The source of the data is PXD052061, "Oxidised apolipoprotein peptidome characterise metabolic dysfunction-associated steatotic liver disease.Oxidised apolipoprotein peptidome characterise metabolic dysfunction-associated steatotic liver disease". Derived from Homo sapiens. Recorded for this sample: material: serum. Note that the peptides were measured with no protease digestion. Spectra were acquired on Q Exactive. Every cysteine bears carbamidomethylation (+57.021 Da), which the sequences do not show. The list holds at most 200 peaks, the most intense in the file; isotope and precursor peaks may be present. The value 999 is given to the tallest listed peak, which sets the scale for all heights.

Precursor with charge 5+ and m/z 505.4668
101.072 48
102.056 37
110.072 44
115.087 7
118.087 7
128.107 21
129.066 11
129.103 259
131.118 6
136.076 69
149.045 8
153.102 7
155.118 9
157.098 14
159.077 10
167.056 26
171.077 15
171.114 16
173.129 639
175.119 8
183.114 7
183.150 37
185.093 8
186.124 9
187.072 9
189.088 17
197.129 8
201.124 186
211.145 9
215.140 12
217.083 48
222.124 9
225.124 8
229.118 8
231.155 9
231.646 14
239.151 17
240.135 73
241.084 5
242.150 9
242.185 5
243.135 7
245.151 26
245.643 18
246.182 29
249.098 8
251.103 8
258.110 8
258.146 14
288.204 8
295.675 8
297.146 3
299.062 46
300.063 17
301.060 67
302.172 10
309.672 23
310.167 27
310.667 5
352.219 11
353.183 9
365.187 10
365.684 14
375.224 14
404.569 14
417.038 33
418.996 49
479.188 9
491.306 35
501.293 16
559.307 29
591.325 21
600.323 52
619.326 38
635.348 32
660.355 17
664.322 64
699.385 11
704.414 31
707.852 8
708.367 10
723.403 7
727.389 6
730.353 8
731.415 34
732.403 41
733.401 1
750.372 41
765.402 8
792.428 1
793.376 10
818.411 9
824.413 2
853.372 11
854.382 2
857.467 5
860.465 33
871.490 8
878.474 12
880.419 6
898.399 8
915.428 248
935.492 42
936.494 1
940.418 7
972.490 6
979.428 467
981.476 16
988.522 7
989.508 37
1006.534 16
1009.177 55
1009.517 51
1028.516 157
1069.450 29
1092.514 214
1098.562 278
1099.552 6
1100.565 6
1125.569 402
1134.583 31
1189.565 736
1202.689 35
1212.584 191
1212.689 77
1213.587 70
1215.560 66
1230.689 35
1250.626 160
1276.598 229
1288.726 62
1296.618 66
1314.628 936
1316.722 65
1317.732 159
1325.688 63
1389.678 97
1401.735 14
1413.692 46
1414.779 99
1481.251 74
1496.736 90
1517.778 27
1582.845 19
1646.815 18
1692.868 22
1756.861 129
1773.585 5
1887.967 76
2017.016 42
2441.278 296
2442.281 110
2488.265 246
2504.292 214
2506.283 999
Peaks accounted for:
- y5, 664.32
- y8 +GEE, 979.43
- y9 +L, 1092.51
- y10 +P, 1189.57
- y11 +S, 1276.60
- y12 +L, 1389.68
- y13 +K, 1517.78
- y14 +E, 1646.82
- y16 +LQ, 1887.97
- y17 +E, 2017.02
- b6(2+), 375.22
- b8 +QE, 1006.53
- y5-CH4SO, 600.32
- y8-CH4SO, 915.43
- y9-CH4SO, 1028.52
- y12-CH4SO, 1325.69
- y15-H2O, 1756.86
- y19-NH3(2+), 1125.57
- b2-H2O, 239.15
- b2-NH3, 240.14
- b4-H2O(2+), 245.15
- b4-NH3(2+), 245.64
- b5-NH3, 619.33
- b5-H2O(2+), 309.67
- b5-NH3(2+), 310.17
- b6-H2O, 731.42
- b6-NH3, 732.40
- b7-NH3, 860.47
- b8-H2O, 988.52
- b8-NH3, 989.51
- b9-NH3(2+), 559.31
- b10-NH3, 1230.69
- b12-NH3, 1414.78
- b15-NH3(2+), 857.47
- a1, 101.07
- imm E, 102.06
- imm H, 110.07
- b5-NH3(2+) isotope, 310.67
- b6-NH3 isotope, 733.40
Top hit: QKLHELQEKLSPLGEEM(ox)RDRA
Estimated probability: 99%
Mods: oxidation on M17
Molecular formula: C106H179N33O36S
Explained intensity: 35%
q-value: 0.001
Source protein: Apolipoprotein A-I (APOA1, P02647)
Species: Homo sapiens
Observed mass: 2522.298 Da
Order taken from the database: Q1-H4, G14-E16, M17-A21